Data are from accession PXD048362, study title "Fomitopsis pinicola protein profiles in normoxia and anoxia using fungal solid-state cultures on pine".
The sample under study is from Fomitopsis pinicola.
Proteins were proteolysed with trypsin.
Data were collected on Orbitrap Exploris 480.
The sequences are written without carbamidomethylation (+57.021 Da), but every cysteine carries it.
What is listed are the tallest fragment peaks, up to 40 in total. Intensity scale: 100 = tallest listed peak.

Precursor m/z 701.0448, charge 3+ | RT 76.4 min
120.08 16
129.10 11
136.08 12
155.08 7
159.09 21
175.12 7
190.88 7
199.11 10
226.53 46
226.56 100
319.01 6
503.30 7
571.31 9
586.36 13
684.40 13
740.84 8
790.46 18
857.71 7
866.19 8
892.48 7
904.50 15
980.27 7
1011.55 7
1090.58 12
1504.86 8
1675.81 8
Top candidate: NKSQLLTPEWNGFAVLQR
Confidence in the match: 90%
Also possible: none close
Modified residues: none | Formula: C95H149N27O27 | Mass error: +0.5 ppm | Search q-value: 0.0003 | From protein: NADH-ubiquinone oxidoreductase 78 kDa subunit, mitochondrial (FOMPIDRAFT_161048, S8F480) | Location: 513-530 | Neutral mass: 2100.113 Da | Order taken from the database: N1-L5, T7-E9, G12-F13, A14-Q17
Fragment assignments: Imm-F 120.08; Imm-W 159.09; y1 175.12; b5 571.31; y5 586.36; b6 684.40; y7 790.46; y8 904.50; b9 1011.55; y9 1090.58